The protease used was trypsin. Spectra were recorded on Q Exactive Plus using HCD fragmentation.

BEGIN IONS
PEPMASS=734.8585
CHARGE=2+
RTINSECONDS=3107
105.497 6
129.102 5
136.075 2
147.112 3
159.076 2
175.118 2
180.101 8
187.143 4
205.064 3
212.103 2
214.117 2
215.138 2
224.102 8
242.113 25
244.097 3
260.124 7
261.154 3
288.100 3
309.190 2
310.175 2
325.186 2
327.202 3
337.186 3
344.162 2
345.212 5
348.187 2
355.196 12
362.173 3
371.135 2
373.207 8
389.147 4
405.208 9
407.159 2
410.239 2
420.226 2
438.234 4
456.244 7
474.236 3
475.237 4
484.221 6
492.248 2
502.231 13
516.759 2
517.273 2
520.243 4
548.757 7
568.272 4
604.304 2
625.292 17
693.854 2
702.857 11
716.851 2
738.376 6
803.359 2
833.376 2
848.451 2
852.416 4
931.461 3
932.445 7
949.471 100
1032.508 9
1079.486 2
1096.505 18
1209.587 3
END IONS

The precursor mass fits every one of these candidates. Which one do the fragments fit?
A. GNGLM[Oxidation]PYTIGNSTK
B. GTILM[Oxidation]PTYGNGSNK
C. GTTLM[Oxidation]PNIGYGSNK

Which one? C, GTTLM[Oxidation]PNIGYGSNK. Matched b and y ions: 1 for A, 5 for B and 17 for C.

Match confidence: 99%
Annotated peaks:
129.102  y1-H2O
136.075  imm Y
147.112  y1
159.076  b2
187.143  int. TL-CO
212.103  int. PN
215.138  int. TL
242.113  b3-H2O
260.124  b3
261.154  y2
325.186  int. PNI
344.162  int. TLM[Oxidation]-H2O
345.212  a4
348.187  y3
355.196  b4-H2O
362.173  int. TLM[Oxidation]
373.207  b4
405.208  y4
456.244  b5-CH4SO
475.237  y9 2+
492.248  a5
502.231  b5-H2O
516.759  y10-CH4SO 2+
520.243  b5
548.757  y10 2+
568.272  y5
625.292  y6
702.857  p-CH4SO 2+
738.376  y7
852.416  y8
931.461  y9-H2O
932.445  y9-NH3
949.471  y9
1032.508  y10-CH4SO
1079.486  y10-NH3
1096.505  y10
1209.587  y11